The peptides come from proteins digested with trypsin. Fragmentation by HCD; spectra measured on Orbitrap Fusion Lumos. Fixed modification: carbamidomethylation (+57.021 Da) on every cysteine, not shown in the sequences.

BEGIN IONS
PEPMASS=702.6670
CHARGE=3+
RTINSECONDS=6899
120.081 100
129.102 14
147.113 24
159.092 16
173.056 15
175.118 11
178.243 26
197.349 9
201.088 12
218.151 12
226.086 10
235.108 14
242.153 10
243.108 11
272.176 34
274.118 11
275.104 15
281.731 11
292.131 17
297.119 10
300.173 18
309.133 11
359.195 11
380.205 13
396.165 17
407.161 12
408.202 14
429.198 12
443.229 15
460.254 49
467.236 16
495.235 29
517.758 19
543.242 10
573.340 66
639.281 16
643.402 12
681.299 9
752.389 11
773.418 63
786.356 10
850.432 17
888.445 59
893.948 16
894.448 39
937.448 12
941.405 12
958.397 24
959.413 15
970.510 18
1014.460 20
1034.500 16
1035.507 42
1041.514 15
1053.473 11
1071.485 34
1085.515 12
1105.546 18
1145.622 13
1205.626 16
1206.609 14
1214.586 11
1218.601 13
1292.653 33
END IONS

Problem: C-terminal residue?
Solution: K, that is, lysine.

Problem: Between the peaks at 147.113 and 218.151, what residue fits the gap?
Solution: Peak-to-peak difference 71.038; matches alanine (A), residue mass 71.037.

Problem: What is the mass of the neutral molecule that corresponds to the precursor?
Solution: 2104.979 Da; that is (m/z − 1.00728) times 3.

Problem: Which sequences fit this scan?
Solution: N(deam)GFSGGGHVSGLFDAEINQAK
P(correct): 0.95

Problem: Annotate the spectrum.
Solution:
m/z 120.081: imm F
m/z 129.102: y1-H2O
m/z 147.113: y1
m/z 173.056: b2
m/z 201.088: int AE
m/z 218.151: y2
m/z 235.108: int FS
m/z 243.108: int NQ
m/z 292.131: a3
m/z 309.133: int GGGH
m/z 407.161: b4
m/z 429.198: int DAEI
m/z 443.229: y4-NH3
m/z 460.254: y4
m/z 573.340: y5
m/z 773.418: y7
m/z 850.432: y17++
m/z 888.445: y8
m/z 893.948: y18++
m/z 958.397: b11
m/z 1035.507: y9
m/z 1053.473: b12-H2O
m/z 1071.485: b12
m/z 1205.626: y11
m/z 1292.653: y12

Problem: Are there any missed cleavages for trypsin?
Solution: No site was missed.

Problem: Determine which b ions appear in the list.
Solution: b2, b4, b11 and b12.

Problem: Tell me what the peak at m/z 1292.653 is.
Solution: Assignment for m/z 1292.653: y12, i.e. the last 12 residues (SGLFDAEINQAK), charge 1+.

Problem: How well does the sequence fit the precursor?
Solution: Error -1.1 ppm vs. calculated m/z 702.6677.